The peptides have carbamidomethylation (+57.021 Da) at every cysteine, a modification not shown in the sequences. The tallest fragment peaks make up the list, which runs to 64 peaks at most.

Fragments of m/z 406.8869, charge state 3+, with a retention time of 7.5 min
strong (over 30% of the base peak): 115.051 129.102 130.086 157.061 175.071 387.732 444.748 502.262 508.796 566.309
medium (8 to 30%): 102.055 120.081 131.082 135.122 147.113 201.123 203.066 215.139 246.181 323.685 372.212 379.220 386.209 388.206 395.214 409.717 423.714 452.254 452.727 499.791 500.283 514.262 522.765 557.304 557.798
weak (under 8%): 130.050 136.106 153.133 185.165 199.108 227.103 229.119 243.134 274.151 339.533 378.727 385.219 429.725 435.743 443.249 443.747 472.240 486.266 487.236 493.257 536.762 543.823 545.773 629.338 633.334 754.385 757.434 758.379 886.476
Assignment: SDLESRREVK
Reliability: 99%
Modified residues: none | Mass error: +2.0 ppm | Matched intensity: 55% | Bond coverage: 6 of 9 | From protein: Ras-related protein Rab-2A (Rab2a, P53994) | Taxon: Mus musculus | Observed mass: 1217.639 Da
Identified fragments: 508.796 [y8++]; 566.309 [y9++]; 129.102 [y1-H2O]; 130.086 [y1-NH3]; 387.732 [y6++]; 175.071 [a2]; 201.123 [int DL-CO]; 452.254 [y7++]; 500.283 [y8-NH3++]; 147.113 [y1]; 203.066 [b2]; 557.798 [y9-NH3++]; 499.791 [y8-H2O++]; 379.220 [y6-NH3++]; 557.304 [y9-H2O++]; 215.139 [int LE-CO]; 246.181 [y2]; 102.055 [imm(E)]; 443.747 [y7-H2O++ isotope]; 443.249 [y7-H2O++]; 378.727 [y6-H2O++]; 487.236 [b8++]; 229.119 [int DL]; 886.476 [y7-NH3]; 339.533 [y8+++]; 486.266 [int LESR]; 243.134 [int LE]; 757.434 [y6-NH3]; 385.219 [int REV]

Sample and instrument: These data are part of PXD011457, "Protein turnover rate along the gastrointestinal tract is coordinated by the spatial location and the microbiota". Material from Mus musculus was analysed. Peptides were generated by digestion with trypsin. Fragmentation = HCD.